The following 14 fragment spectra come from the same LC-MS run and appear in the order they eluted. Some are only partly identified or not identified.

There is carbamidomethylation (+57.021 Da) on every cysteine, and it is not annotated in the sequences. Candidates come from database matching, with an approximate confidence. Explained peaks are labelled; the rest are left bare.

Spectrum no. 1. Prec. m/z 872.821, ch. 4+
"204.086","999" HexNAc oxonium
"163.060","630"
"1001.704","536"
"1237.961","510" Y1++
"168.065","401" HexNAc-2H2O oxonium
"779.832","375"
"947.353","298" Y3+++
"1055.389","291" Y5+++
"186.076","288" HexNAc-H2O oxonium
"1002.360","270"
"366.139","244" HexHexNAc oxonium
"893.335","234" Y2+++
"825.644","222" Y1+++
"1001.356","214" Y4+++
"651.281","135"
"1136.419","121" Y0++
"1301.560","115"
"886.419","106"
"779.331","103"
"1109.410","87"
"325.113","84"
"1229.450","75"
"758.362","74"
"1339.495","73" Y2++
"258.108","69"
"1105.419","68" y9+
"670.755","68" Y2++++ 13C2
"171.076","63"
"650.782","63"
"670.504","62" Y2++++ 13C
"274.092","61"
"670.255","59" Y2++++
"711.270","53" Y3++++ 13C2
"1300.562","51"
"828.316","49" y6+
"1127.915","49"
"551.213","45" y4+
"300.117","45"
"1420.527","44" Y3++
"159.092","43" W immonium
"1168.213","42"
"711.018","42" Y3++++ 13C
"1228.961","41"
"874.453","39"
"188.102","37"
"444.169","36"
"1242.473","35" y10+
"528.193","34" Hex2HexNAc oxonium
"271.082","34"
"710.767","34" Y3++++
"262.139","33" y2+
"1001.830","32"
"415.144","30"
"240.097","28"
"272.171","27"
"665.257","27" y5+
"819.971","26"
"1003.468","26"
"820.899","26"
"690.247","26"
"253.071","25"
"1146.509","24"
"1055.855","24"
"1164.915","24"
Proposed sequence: WGQNCSCHHGGYYNCEDK plus an N-glycan near 1216 Da; its composition is open 0.90
Measured neutral mass: 3487.255 Da

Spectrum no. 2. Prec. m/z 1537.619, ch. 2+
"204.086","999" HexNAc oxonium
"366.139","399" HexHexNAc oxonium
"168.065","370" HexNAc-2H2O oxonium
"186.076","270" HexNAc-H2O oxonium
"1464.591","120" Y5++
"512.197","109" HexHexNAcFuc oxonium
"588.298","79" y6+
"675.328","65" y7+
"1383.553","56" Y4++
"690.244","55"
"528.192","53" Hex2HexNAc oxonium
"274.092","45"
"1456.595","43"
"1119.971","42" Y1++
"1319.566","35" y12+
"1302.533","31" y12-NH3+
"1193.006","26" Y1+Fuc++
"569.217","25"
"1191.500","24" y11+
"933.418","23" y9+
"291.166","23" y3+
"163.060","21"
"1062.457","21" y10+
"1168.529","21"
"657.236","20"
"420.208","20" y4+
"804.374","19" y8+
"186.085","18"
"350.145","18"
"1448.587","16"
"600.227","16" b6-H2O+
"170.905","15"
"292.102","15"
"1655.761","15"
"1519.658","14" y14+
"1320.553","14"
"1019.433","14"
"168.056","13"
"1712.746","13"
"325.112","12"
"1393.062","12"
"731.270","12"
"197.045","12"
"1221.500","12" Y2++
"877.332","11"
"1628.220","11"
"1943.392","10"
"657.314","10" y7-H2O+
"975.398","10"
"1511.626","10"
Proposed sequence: ENGTDTVQEEEESPAEGSK carrying about 1038 Da of N-glycan of unsettled composition 0.90
Measured neutral mass: 3073.223 Da

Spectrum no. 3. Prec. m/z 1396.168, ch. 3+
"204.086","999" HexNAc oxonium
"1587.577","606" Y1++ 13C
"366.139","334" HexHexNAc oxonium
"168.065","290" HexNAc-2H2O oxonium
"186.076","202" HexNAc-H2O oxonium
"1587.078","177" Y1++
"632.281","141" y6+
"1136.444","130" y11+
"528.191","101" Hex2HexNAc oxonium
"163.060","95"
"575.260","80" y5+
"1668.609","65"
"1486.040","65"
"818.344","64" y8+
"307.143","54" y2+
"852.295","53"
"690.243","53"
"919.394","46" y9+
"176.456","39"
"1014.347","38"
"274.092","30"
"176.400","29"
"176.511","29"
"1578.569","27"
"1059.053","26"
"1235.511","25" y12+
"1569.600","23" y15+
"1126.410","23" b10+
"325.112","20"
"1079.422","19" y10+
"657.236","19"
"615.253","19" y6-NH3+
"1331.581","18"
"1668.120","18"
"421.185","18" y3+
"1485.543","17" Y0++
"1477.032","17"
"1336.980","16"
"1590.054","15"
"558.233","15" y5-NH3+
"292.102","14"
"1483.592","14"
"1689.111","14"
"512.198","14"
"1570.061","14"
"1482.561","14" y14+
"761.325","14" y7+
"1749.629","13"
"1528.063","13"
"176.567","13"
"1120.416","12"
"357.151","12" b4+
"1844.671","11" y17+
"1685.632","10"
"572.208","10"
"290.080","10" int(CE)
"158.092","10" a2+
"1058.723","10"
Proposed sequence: NANGSYTCEECDSSCVGCTGEGPGNCK with an N-glycan of about 1216 Da, composition not settled 0.90
Measured neutral mass: 4185.482 Da

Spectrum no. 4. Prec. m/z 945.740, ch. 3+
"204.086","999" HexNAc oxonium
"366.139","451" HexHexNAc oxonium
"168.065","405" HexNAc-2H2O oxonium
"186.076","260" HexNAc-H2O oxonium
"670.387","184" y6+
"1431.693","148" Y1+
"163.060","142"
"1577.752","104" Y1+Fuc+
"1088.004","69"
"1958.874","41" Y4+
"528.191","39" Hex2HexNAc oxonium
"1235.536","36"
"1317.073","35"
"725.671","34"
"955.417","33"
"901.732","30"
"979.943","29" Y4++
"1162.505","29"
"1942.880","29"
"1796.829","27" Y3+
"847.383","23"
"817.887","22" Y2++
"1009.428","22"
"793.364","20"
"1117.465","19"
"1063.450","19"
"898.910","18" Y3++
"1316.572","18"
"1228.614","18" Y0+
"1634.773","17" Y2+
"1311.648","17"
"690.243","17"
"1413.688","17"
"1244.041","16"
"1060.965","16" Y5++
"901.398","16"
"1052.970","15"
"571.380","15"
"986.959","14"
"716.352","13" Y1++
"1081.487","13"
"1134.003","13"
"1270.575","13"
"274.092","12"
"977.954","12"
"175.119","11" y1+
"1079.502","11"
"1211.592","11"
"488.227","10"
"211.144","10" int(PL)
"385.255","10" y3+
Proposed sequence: EN[Glycan:HexNAc4Hex4Fuc1]ISDPTSPLR 0.90
Mods: an N-glycan of composition HexNAc4Hex4Fuc1 on N2
Chemical formula: C113H187N19O64
Measured neutral mass: 2834.198 Da

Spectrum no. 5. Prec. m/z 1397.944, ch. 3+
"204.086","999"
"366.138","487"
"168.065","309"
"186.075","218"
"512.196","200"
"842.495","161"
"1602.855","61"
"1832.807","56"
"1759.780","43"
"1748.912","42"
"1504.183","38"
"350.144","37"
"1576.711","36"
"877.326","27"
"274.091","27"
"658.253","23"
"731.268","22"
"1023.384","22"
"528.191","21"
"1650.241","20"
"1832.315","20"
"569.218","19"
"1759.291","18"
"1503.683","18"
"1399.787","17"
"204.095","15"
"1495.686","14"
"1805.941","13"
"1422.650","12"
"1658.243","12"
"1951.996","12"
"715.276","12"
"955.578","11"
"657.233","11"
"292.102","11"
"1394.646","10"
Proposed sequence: no confident match
Measured neutral mass: 4190.810 Da

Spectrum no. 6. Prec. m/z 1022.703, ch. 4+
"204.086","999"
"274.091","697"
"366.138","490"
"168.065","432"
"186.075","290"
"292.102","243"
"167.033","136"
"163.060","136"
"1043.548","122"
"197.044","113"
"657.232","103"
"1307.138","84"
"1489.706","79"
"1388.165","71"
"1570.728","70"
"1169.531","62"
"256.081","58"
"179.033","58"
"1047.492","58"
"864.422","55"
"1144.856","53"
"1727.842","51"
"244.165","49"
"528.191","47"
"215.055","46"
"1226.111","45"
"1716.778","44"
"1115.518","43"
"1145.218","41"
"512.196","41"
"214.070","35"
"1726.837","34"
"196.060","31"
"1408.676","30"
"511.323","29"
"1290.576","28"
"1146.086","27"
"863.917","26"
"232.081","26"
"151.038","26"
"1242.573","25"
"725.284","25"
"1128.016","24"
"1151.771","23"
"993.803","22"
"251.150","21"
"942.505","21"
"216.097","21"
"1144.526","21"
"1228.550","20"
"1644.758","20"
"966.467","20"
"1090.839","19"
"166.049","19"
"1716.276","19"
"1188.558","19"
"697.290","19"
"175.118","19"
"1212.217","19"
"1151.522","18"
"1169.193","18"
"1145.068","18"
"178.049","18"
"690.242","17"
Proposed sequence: unknown
Measured neutral mass: 4086.783 Da

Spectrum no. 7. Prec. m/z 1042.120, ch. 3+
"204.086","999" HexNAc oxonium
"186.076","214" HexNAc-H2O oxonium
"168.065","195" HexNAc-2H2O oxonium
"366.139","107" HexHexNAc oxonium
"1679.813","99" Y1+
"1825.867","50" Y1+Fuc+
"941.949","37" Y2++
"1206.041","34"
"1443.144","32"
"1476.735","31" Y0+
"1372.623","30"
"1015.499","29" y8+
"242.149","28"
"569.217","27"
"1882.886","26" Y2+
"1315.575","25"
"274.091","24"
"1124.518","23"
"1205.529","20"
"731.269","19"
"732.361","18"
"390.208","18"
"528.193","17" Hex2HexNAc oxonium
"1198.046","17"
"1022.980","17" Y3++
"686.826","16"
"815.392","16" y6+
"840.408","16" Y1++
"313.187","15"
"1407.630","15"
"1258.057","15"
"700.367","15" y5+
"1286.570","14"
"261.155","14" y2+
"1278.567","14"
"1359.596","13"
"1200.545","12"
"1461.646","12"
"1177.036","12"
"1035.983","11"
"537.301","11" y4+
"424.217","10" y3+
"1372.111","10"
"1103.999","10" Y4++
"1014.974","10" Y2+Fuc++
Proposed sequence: YAN[Glycan:HexNAc5Hex3Fuc1]ITVDYLYNK 0.90
Mods: an N-glycan of composition HexNAc5Hex3Fuc1 on N3
Chemical formula: C133H206N20O65
Measured neutral mass: 3123.338 Da

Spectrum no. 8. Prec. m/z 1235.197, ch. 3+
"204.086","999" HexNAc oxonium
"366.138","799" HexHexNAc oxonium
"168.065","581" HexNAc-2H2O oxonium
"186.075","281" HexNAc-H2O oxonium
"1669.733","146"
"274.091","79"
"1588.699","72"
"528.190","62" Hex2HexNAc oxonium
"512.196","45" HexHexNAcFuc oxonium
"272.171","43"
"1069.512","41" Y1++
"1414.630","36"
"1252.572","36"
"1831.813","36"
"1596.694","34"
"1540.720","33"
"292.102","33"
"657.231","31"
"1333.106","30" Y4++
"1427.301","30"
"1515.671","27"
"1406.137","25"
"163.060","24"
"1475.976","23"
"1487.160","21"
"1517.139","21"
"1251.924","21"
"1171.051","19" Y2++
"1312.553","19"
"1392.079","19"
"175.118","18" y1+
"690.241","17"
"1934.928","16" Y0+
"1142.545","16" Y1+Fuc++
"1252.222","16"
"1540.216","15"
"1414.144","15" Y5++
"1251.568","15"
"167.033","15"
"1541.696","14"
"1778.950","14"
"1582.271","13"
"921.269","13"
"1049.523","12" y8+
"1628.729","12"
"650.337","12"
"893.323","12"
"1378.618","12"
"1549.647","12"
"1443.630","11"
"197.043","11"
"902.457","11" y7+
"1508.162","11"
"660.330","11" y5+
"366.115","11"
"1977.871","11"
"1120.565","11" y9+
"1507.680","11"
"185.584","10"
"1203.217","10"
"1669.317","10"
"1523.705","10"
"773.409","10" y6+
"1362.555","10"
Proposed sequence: TLAGENQTAFEIEELNR carrying about 1769 Da of N-glycan of unsettled composition 0.90
Measured neutral mass: 3702.569 Da

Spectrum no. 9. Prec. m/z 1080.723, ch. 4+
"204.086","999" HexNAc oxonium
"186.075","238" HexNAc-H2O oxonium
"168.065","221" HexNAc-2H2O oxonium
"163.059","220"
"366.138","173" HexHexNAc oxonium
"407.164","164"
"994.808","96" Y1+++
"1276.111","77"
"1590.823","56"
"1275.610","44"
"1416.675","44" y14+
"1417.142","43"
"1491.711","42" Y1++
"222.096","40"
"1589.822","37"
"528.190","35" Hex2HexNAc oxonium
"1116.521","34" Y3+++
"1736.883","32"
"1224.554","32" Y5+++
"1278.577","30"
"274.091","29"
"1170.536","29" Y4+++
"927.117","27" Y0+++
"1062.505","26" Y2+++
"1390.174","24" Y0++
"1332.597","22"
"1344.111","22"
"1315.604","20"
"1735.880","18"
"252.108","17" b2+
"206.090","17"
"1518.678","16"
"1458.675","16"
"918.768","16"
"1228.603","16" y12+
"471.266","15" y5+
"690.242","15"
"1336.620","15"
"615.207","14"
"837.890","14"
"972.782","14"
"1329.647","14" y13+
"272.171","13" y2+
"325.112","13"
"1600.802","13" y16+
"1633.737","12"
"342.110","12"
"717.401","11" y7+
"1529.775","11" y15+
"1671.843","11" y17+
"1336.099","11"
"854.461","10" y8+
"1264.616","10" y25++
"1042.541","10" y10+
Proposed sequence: N[Glycan:HexNAc2Hex7]HSSYLGYSVAAISTGESTHFVAGAPR 0.90
Mods: an N-glycan of composition HexNAc2Hex7 on N1
Chemical formula: C180H279N37O85
Measured neutral mass: 4318.863 Da

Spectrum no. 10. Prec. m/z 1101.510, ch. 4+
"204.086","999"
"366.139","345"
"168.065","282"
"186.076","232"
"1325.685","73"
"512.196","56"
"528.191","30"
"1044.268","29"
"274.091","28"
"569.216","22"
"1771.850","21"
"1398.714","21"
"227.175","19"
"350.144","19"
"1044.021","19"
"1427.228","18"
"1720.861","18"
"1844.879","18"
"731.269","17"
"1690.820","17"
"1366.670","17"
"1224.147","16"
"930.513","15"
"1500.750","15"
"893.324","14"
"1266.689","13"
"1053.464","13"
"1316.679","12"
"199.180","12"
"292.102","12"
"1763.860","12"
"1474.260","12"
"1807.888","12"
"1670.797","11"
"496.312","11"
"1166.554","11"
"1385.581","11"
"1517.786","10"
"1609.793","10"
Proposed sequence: no peptide assigned
Measured neutral mass: 4402.011 Da

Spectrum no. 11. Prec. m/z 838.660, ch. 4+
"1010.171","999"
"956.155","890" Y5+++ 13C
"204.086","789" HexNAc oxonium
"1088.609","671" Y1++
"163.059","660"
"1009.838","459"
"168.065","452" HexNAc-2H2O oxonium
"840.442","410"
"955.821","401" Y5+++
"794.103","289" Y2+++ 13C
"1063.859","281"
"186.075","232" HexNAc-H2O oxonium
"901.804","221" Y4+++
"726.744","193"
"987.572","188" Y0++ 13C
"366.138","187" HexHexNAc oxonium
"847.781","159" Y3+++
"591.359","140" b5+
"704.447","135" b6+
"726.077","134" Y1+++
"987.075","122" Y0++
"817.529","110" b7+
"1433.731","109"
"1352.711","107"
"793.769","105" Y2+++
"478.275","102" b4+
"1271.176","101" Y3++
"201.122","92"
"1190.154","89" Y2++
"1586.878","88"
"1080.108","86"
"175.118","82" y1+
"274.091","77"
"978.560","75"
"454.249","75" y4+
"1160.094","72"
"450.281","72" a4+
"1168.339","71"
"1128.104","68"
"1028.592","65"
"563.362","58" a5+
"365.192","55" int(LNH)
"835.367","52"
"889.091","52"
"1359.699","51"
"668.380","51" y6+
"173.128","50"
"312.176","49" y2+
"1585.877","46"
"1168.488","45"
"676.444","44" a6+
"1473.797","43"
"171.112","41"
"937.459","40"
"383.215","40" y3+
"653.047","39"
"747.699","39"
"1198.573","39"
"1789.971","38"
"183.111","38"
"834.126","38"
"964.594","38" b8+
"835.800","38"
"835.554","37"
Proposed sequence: ILNHLLLFVN[Glycan:HexNAc2Hex6]QTLAAHR 0.90
Mods: an N-glycan of composition HexNAc2Hex6 on N10
Chemical formula: C143H235N29O62
Measured neutral mass: 3350.611 Da

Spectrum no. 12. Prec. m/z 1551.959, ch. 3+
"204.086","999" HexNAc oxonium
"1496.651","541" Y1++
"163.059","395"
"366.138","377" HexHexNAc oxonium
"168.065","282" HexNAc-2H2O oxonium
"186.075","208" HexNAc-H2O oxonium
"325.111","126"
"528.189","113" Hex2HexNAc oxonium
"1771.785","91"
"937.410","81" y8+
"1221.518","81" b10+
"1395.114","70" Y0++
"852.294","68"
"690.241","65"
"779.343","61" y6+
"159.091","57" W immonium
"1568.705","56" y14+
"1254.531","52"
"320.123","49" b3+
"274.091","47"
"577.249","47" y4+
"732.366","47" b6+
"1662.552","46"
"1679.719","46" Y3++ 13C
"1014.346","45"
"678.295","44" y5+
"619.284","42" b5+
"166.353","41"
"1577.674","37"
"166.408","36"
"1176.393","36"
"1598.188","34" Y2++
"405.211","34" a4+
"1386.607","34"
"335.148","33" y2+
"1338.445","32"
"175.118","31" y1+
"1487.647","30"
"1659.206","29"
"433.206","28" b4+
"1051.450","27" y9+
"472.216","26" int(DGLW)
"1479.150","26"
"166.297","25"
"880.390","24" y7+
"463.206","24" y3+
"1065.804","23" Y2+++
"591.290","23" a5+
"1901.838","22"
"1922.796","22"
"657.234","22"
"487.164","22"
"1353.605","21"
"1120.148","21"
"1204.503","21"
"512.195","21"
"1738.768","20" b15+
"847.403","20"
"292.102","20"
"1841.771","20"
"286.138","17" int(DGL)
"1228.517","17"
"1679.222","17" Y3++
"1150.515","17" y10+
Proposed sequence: FDGLWIDMNEPSSFVNGTTTNQCR plus an N-glycan near 1865 Da; its composition is open 0.90
Measured neutral mass: 4652.855 Da

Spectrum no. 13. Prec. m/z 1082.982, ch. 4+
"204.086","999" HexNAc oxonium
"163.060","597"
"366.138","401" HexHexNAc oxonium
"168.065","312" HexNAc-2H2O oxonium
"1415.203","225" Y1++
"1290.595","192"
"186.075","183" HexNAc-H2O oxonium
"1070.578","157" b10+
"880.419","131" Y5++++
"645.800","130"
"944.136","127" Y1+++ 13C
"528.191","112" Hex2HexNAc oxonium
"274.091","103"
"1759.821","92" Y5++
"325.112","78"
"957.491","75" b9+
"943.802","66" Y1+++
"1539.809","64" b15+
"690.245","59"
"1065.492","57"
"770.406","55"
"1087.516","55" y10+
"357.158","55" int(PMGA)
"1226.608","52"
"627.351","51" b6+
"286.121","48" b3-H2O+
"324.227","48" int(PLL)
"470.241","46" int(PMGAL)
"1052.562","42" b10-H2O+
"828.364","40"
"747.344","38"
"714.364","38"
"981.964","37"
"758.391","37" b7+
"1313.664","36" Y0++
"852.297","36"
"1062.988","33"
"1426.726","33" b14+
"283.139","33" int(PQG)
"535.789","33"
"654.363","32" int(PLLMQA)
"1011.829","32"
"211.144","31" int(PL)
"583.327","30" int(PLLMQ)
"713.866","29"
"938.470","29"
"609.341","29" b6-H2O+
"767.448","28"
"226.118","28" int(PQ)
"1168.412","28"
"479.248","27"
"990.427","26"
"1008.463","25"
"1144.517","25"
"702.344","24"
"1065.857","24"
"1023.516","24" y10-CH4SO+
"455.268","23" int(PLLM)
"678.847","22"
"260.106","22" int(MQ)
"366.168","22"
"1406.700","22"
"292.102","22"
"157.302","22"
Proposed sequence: MATPLLMQALPMGALPQGPM[Oxidation]QNATK plus an N-glycan near 1703 Da; its composition is open 0.90
Measured neutral mass: 4327.899 Da

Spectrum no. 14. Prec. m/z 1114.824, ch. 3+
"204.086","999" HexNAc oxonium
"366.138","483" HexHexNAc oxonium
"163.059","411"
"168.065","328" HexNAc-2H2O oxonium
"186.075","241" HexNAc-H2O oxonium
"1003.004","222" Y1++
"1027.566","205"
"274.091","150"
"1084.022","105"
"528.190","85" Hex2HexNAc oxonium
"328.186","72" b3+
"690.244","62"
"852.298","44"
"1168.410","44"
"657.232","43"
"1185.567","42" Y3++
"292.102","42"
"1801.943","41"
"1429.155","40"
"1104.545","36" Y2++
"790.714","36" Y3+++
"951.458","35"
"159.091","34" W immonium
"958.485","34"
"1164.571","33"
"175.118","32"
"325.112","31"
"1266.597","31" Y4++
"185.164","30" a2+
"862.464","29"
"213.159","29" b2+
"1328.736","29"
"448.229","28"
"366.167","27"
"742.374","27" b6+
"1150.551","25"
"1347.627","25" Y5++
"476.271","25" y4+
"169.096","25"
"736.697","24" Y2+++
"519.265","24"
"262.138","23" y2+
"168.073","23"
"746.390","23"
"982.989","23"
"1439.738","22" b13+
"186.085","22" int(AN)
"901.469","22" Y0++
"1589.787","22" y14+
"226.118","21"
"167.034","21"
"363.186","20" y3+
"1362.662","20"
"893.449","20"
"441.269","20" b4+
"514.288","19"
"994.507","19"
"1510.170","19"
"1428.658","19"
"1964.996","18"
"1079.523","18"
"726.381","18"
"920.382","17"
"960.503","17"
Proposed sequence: VIDLWDLAQSANLTDK with an N-glycan of about 1541 Da, composition not settled 0.90
Measured neutral mass: 3341.450 Da

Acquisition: The sample was digested using trypsin. Ion dissociation was performed by HCD.